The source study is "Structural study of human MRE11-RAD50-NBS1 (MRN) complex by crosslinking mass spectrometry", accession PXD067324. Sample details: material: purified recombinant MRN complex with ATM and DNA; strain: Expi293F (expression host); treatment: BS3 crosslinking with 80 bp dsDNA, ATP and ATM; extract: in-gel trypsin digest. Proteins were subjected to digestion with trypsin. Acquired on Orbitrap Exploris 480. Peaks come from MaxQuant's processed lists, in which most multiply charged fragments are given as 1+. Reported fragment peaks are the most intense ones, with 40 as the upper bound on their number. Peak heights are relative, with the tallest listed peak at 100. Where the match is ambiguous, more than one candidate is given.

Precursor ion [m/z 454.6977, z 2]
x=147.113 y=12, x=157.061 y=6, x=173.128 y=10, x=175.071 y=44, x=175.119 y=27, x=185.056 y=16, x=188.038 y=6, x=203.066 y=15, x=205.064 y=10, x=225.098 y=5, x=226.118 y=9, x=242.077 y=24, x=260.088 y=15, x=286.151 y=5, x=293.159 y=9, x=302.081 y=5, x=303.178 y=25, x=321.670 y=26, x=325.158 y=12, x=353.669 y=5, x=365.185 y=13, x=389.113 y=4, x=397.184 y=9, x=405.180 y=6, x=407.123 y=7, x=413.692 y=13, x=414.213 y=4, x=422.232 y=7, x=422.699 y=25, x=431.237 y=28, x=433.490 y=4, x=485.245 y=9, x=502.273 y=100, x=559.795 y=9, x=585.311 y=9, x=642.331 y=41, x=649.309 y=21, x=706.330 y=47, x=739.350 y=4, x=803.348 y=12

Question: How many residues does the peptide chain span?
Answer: The peptide has 8 residues.

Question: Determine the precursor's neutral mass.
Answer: M = (m/z − 1.00728) × 2 = 907.381 Da.

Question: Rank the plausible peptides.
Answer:
  DSGM(ox)AQQR (confidence 99%)

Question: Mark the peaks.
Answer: y4 = 502.27; y6 = 706.33; a2 = 175.07; y6-CH4SO = 642.33; y3 = 431.24; y1 = 175.12; y6-CH4SO++ = 321.67; y2 = 303.18; precursor-CH4SO++ = 422.70; b3-H2O = 242.08; y5 = 649.31; b2-H2O = 185.06; b2 = 203.07; b3 = 260.09; y7-CH4SO++ = 365.19; y5++ = 325.16; int GM(ox) = 205.06; y5-CH4SO = 585.31; y5-CH4SO++ = 293.16; y7++ = 397.18; y4-NH3 = 485.25; b4 = 407.12; y2-NH3 = 286.15; y6++ = 353.67; b4-H2O = 389.11; y3-NH3 = 414.21

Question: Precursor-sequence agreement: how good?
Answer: m/z calculated: 454.6982. Resulting error: -1.0 ppm.

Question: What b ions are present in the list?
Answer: b2, b3 and b4.